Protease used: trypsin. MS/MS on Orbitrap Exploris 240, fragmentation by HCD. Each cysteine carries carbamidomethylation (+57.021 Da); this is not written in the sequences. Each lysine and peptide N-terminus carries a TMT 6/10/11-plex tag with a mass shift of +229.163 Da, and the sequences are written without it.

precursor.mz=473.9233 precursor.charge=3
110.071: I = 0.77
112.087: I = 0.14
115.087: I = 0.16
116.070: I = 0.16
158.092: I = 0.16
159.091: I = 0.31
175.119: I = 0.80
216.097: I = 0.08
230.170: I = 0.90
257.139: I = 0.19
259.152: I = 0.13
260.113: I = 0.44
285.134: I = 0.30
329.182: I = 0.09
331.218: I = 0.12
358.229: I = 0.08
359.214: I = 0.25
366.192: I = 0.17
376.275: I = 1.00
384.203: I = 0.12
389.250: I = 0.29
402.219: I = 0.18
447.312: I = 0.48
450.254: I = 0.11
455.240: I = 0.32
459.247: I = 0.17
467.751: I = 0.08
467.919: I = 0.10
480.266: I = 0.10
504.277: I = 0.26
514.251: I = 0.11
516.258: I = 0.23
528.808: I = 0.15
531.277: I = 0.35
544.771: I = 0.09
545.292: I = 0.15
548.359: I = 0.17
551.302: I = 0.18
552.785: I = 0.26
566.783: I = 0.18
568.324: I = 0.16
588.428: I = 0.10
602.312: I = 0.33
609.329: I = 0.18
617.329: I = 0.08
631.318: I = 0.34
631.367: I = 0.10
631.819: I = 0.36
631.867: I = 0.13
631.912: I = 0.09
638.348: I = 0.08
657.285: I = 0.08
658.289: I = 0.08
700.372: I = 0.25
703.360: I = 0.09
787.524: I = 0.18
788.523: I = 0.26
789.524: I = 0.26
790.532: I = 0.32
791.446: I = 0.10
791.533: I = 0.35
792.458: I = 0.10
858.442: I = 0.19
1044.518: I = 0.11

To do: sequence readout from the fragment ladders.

Precursor record: m/z 473.9233 | charge 3+ | neutral mass 1418.748 Da.

The y-ion series, read from the C-terminus, with a start of 19.018 (water plus a proton):
y1 175.119: +156.101 = R
y3 389.250: +214.131 = a gap that may be L/I + T (this step gives no order)
y4 504.277: +115.027 = D
Mass difference, last y ion to MH+: 915.48 = residues left unassigned

Take a proton (1.007) as the start and read the b series from the N-terminus:
b1 359.214: +358.207 = E with the terminal +229.16
b2 545.292: +186.078 = W
b3 602.312: +57.020 = G
b4 703.360: +101.048 = T

Joining the ladders at b 703.360 and y 504.277: 213.13 = a gap that may be G + R, or N + V (this step gives no order)

Result: EWGT{213.13}D{214.131}R, incomplete where a mass is shown.

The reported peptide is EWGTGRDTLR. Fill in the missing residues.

The gap of 213.13 is GR, calculated 213.123.
The gap of 214.131 is TL, calculated 214.132.
Whole peptide: calculated 1418.747 Da, measured 1418.748.

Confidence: 99%
Fragment matches: y1 at 175.119, y3 at 389.250, y4 at 504.277, y9^2+ at 531.277, b1 at 359.214, b2 at 545.292, b3 at 602.312, b4 at 703.360, b7^2+ at 516.258, b8^2+ at 566.783, y1-17 at 158.092, y6-17 at 700.372, y8-17 at 858.442, y9-17 at 1044.518, a1 at 331.218, precursor-18^3+ at 467.919, GTG internal at 216.097, Imm-R-17 at 112.087, Imm-W at 159.091, cleaved tag at 230.170